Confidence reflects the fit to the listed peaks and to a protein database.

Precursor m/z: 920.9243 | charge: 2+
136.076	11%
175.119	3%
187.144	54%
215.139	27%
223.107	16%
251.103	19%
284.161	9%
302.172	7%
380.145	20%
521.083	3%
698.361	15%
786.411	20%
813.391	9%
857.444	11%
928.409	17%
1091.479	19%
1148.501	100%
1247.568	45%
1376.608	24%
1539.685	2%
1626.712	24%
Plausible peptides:
1) TISYEVGYDDASFFAR [0.99]
Modified residues: none; Monoisotopic mass: 1839.8315 Da; Mass error: +1.4 ppm; Share of listed intensity explained: 93%; Cleavages seen: 10 of 15; Source protein: Transcriptional regulator, AraC family (PP_1313, Q88N99); Measured neutral mass: 1839.834 Da; Residues the ladder does not order: T1-I2, A11-A15
Annotation:
136.076	11% [imm Y]
175.119	3% [y1]
187.144	54% [a2]
215.139	27% [b2]
223.107	16% [internal SY-CO]
251.103	19% [internal SY]
284.161	9% [b3-H2O]
302.172	7% [b3]
380.145	20% [internal SYE]
521.083	3% [?]
698.361	15% [y6]
786.411	20% [?]
813.391	9% [y7]
857.444	11% [?]
928.409	17% [y8]
1091.479	19% [y9]
1148.501	100% [y10]
1247.568	45% [y11]
1376.608	24% [y12]
1539.685	2% [y13]
1626.712	24% [y14]

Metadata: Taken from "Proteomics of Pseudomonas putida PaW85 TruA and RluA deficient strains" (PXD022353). Species sampled: Pseudomonas putida KT2440. Sample conditions: strain: PaW85 (KT2440 isogenic); material: whole cells; genotype: truA deletion; medium: M9 glucose + casamino acids; time: mid-log phase. Protein digestion was performed with trypsin. The instrument in this experiment was LTQ Orbitrap XL.